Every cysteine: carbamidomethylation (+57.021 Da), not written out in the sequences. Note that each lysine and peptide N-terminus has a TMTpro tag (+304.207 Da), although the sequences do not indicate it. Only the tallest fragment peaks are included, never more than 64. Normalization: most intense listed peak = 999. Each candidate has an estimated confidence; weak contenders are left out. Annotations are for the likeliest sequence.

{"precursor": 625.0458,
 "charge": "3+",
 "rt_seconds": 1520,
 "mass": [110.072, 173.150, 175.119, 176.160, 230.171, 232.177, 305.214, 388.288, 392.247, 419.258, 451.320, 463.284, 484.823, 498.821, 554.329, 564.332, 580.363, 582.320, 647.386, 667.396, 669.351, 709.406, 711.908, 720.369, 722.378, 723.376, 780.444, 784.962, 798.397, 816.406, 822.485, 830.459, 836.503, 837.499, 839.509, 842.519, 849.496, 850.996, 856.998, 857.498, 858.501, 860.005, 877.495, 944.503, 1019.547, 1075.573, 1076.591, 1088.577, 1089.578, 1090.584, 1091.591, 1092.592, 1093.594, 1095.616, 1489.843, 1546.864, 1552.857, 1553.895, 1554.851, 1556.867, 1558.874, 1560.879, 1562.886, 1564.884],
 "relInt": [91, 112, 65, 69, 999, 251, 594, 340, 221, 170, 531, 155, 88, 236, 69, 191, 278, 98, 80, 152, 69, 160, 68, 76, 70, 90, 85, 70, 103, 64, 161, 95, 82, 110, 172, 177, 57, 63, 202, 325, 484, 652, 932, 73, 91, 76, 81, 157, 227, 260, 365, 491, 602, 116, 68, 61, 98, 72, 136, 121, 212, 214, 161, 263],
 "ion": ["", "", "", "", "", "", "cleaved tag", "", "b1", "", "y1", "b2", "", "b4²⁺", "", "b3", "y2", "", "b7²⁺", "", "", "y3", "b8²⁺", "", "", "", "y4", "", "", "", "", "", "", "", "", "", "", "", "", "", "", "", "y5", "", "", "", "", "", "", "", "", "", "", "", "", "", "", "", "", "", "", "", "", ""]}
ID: SATKPAEEK 99%
Precursor mass error: +0.9 ppm | Explained intensity: 27% | Observed mass: 1872.116 Da | Order not fixed by the main ion series: none

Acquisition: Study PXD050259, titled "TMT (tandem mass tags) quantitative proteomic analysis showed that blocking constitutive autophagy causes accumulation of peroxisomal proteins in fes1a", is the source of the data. Taxon: Arabidopsis thaliana. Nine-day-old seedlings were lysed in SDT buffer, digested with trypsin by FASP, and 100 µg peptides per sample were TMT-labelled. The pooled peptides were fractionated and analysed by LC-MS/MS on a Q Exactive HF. Conditions of this sample: material: seedlings; medium: MS solid medium. Digestion was done with trypsin. Fragment spectra were generated by HCD and measured on Q Exactive HF.